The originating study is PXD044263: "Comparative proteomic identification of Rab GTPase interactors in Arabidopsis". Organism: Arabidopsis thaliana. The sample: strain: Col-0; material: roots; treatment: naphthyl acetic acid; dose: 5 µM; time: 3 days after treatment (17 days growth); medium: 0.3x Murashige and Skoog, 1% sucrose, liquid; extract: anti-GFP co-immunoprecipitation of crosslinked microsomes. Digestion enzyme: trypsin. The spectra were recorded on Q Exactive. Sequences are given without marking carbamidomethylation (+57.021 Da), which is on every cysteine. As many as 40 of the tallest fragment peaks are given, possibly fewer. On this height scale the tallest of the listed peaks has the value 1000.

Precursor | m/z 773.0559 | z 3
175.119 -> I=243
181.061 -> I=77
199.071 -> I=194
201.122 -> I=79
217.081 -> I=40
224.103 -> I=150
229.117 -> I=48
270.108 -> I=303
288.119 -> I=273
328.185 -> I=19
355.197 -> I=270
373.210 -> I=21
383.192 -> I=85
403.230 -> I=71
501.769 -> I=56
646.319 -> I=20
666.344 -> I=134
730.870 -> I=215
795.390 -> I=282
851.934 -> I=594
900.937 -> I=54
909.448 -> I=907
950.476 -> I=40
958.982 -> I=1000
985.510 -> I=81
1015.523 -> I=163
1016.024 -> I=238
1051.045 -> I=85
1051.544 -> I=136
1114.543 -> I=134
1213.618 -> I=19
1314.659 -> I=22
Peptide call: ESAIVDLEETVESLRNEVER (99%)
Modified residues: none
Precursor mass error: +0.6 ppm
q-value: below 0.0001
Residues whose order the peaks leave open: E1-S2, T10-E12, S13-R15, N16-E17, V18-E19
Peak labels:
175.119 -> I=243 = y1
181.061 -> I=77 = ?
199.071 -> I=194 = b2-H2O
201.122 -> I=79 = internal-TV
217.081 -> I=40 = b2
224.103 -> I=150 = ?
229.117 -> I=48 = internal-DL
270.108 -> I=303 = b3-H2O
288.119 -> I=273 = b3
328.185 -> I=19 = internal-IVD
355.197 -> I=270 = ?
373.210 -> I=21 = ?
383.192 -> I=85 = b4-H2O
403.230 -> I=71 = y3
501.769 -> I=56 = y8 2+
646.319 -> I=20 = y5
666.344 -> I=134 = y11 2+
730.870 -> I=215 = y12 2+
795.390 -> I=282 = y13 2+
851.934 -> I=594 = y14 2+
900.937 -> I=54 = y15-NH3 2+
909.448 -> I=907 = y15 2+
950.476 -> I=40 = y16-NH3 2+
958.982 -> I=1000 = y16 2+
985.510 -> I=81 = y8-NH3
1015.523 -> I=163 = y17 2+
1016.024 -> I=238 = y17 2+ 13C
1051.045 -> I=85 = y18 2+
1051.544 -> I=136 = y18 2+ 13C
1114.543 -> I=134 = y9-NH3
1213.618 -> I=19 = y10-NH3
1314.659 -> I=22 = y11-NH3